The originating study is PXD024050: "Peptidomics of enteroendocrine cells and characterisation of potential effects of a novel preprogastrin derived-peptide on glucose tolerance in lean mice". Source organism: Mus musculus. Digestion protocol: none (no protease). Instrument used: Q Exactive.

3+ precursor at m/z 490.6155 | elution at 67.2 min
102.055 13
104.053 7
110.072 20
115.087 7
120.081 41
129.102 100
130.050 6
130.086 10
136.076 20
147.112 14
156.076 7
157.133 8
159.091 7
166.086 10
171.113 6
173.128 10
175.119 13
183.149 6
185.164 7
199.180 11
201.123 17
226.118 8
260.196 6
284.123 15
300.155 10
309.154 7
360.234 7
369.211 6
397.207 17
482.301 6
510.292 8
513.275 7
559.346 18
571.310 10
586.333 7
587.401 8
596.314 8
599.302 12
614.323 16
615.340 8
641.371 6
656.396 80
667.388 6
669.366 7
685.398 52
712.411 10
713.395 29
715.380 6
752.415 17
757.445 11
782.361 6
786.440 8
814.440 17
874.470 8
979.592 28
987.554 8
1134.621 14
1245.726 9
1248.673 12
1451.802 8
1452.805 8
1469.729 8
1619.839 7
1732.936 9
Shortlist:
1) AGLRDTVTPGELLK: confident, 99%
Modified residues: none; Chemical formula: C64H112N18O21; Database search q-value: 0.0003; Protein match: Epiplakin (Eppk1, Q8R0W0); Residues: 569-582; Species: Mus musculus; Neutral mass: 1468.825 Da; Residues the ladder does not order: A1-D5, G10-L12
Annotation:
ion	m/z
immonium E	102.055
y1-H2O	129.102
y1-NH3	130.086
y1	147.112
y2	260.196
PGE internal	284.123
GEL internal	300.155
PGEL internal	397.207
PGELL internal	510.292
b5	513.275
y5	559.346
a6	586.333
b6-H2O	596.314
b6	614.323
y6	656.396
a7	685.398
b7	713.395
y7	757.445
a8	786.440
b8	814.440